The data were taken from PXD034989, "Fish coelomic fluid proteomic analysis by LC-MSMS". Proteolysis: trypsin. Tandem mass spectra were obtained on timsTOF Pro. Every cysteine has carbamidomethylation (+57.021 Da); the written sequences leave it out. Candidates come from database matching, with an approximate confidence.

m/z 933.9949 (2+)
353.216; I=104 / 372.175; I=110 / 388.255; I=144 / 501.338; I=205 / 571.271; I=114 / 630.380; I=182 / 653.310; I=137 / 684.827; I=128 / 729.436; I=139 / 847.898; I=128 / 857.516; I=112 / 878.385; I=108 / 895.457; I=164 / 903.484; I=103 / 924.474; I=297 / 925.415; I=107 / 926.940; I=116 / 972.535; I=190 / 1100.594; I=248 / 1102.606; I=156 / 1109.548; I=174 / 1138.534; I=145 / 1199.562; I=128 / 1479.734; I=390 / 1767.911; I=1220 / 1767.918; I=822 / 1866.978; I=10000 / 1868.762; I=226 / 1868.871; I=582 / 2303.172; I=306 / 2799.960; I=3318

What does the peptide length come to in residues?
The peptide is 17 residues long.

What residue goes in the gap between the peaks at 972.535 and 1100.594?
The gap comes to 128.059. The residue that fits is glutamine (Q), residue mass 128.059.

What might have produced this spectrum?
VPGVADDIQDQVELLQK - 0.99

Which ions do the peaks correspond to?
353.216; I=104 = b4 / 372.175; I=110 = ? / 388.255; I=144 = y3 / 501.338; I=205 = y4 / 571.271; I=114 = ? / 630.380; I=182 = y5 / 653.310; I=137 = ? / 684.827; I=128 = ? / 729.436; I=139 = ? / 847.898; I=128 = ? / 857.516; I=112 = y7 / 878.385; I=108 = ? / 895.457; I=164 = b9 / 903.484; I=103 = ? / 924.474; I=297 = ? / 925.415; I=107 = ? / 926.940; I=116 = ? / 972.535; I=190 = y8 / 1100.594; I=248 = y9 / 1102.606; I=156 = ? / 1109.548; I=174 = ? / 1138.534; I=145 = b11 / 1199.562; I=128 = ? / 1479.734; I=390 = b14 / 1767.911; I=1220 = y16 / 1767.918; I=822 = ? / 1866.978; I=10000 = precursor / 1868.762; I=226 = ? / 1868.871; I=582 = ? / 2303.172; I=306 = ? / 2799.960; I=3318 = ?

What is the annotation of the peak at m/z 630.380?
At m/z 630.380 the ion is y5, which denotes the last 5 residues (ELLQK), charge 1+.